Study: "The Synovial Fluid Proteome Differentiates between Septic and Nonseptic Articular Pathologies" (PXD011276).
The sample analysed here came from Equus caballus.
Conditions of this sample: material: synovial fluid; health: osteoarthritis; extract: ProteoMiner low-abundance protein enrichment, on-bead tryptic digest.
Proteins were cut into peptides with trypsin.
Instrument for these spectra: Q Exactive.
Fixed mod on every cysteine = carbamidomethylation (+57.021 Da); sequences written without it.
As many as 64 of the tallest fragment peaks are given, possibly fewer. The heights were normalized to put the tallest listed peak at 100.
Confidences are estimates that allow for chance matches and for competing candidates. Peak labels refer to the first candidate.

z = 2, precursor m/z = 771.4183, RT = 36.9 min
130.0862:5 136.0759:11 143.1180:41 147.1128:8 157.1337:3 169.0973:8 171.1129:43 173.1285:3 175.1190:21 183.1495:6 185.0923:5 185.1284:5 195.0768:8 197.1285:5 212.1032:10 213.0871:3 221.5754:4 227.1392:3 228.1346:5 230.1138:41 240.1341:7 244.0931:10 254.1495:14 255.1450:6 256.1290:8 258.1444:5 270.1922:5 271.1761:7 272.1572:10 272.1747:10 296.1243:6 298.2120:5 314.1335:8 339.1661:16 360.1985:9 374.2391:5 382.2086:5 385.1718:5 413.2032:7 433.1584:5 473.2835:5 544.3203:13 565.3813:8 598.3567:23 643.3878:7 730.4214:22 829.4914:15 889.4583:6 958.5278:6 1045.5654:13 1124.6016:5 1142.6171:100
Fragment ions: 175.12: y1 +R; 360.20: y3 +GQ; 473.28: y4 +L; 544.32: y5 +A; 643.39: y6 +V; 730.42: y7 +S; 829.49: y8 +V; 958.53: y9 +E; 1045.57: y10 +S; 1142.62: y11 +P; 171.11: b2 +AV; 272.16: b3 +T; 1124.60: y11-H2O; 254.15: b3-H2O; 382.21: b4-H2O; 143.12: a2; 157.13: internal-AL-CO; 185.09: internal-PS; 185.13: internal-AL; 212.10: internal-TQ-H2O; 230.11: internal-TQ; 240.13: internal-SVA-H2O; 258.14: internal-SVA; 296.12: internal-PSE-H2O; 314.13: internal-PSE; 413.20: internal-PSEV
Candidate sequences:
* AVTQPSEVSVALGQR (99%)
Modifications: none
Elemental formula: C65H112N20O23
Calculated mass: 1540.8209 Da
Error: +0.7 ppm
Taxon: Equus caballus